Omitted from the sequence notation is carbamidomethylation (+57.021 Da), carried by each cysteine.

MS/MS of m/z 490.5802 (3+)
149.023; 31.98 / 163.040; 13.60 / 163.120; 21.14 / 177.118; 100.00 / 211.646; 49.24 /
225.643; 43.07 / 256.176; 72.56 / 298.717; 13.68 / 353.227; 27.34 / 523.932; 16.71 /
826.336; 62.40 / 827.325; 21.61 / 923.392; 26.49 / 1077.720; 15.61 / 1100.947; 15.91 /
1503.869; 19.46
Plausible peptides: {"RVPPPPPCCHPR": "85%"}
Monoisotopic mass: 1468.7180 Da | Mass error: +0.5 ppm | Intensity explained: 60% | Backbone bonds with an ion: 5 of 11 | Neutral mass: 1468.719 Da
Peak annotations: {"b3(2+)": 177.12, "b4(2+)": 225.64, "b2": 256.18, "b3": 353.23, "y6": 826.34, "y7": 923.39}

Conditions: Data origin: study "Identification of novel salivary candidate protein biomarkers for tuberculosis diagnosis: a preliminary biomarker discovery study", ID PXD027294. The specimen is from Homo sapiens. Saliva from people presenting with symptoms suggestive of tuberculosis was profiled by label-free shotgun proteomics to find candidate diagnostic protein biomarkers. Eleven confirmed TB cases were age-matched with eleven patients with other respiratory diseases, and pooled TB and non-TB samples were also run. Recorded for this sample: material: saliva. Digestion of the proteins employed trypsin. The fragmentation method was HCD, and the measurements were made on Q Exactive.